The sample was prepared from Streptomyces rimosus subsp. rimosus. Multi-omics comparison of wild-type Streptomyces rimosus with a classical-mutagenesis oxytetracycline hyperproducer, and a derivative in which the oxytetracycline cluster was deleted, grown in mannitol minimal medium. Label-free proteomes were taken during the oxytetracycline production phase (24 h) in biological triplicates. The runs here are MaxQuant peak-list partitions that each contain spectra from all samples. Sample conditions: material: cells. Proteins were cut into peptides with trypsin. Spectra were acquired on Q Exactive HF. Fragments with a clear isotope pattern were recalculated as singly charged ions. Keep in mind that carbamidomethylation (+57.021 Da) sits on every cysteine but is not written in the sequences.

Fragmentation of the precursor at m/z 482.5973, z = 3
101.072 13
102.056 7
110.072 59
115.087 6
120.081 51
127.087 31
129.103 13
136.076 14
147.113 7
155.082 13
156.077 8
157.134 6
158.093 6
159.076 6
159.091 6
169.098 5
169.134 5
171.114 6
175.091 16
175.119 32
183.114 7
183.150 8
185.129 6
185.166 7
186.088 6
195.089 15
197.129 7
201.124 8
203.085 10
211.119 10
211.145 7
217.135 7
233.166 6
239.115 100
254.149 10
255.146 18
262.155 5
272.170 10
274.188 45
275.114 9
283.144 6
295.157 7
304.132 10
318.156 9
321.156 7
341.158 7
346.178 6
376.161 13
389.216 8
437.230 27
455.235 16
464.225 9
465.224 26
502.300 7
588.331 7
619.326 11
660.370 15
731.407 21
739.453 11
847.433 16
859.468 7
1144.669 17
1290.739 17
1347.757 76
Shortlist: {"AMISALQASAIDVR": "99%"}
Molecular formula: C61H108N18O20S
Monoisotopic mass: 1444.7708 Da
Share of listed intensity explained: 19%
Backbone bonds with an ion: 8 of 13
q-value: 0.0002
Protein match: D-glycero-alpha-D-manno-heptose 1-phosphate guanylyltransferase (hddC2, A0ABY3ZGF4)
Residues: 436-449
Protein's organism: Streptomyces rimosus
Precursor neutral mass: 1444.770 Da
Fragment matches:
| m/z | ion |
|---|---|
| 175.119 | y1 |
| 274.188 | y2 |
| 389.216 | y3 |
| 502.300 | y4 |
| 660.370 | y6 |
| 731.407 | y7 |
| 859.468 | y8 |
| 203.085 | b2 |
| 158.093 | y1-NH3 |
| 175.091 | a2 |
| 101.072 | imm(Q) |